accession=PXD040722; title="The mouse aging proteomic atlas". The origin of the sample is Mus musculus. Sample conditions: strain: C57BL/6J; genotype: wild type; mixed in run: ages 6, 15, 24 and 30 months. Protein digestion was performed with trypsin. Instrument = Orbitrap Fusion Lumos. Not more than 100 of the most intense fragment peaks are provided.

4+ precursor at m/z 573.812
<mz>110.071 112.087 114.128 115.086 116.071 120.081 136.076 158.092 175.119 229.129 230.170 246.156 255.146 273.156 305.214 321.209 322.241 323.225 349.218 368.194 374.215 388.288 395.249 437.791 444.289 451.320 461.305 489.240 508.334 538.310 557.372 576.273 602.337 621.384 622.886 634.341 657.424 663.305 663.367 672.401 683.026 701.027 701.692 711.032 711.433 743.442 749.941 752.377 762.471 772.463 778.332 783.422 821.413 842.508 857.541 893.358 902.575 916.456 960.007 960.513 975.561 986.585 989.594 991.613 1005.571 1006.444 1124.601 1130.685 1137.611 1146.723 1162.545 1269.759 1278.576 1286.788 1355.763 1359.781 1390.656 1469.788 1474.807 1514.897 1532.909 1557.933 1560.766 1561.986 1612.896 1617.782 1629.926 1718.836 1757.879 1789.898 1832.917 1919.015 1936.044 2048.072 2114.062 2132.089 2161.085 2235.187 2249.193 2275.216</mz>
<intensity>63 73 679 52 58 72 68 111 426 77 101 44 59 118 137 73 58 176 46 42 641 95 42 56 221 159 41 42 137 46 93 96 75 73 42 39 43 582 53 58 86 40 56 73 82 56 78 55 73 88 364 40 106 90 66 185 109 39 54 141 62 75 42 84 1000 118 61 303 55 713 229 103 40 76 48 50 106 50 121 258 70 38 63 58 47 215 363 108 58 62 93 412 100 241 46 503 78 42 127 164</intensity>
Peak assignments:
R-NH3 immonium: 112.087
y1-NH3: 158.092
y1: 175.119
y2-NH3: 229.129
y2: 246.156
whole tag: 305.214
y3: 374.215
b5++: 395.249
y4: 489.240
b7++: 508.334
b2-NH3: 557.372
y5: 576.273
y6: 663.305
b16+++: 683.026
y13++: 752.377
b5-NH3: 772.463
y7: 778.332
y8: 893.358
b6: 902.575
y17++: 916.456
b15++: 960.007
y9: 1006.444
b8: 1130.685
y10: 1162.545
b9-NH3: 1269.759
b9: 1286.788
y12: 1390.656
b11: 1514.897
y14: 1560.766
b12-NH3: 1612.896
y15: 1617.782
b12: 1629.926
y16: 1718.836
b15: 1919.015
Ranking:
  [TMTpro]-RLTGGLLDRLDDSSDQAR, 99%
PTMs: a TMTpro tag on the N-terminus
Theoretical neutral mass: 2291.2154 Da
Bond coverage: 17 of 17
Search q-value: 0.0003
From protein: Ankyrin-3 (Ank3, G5E8K5)
Neutral mass: 2291.219 Da
Order taken from the database: none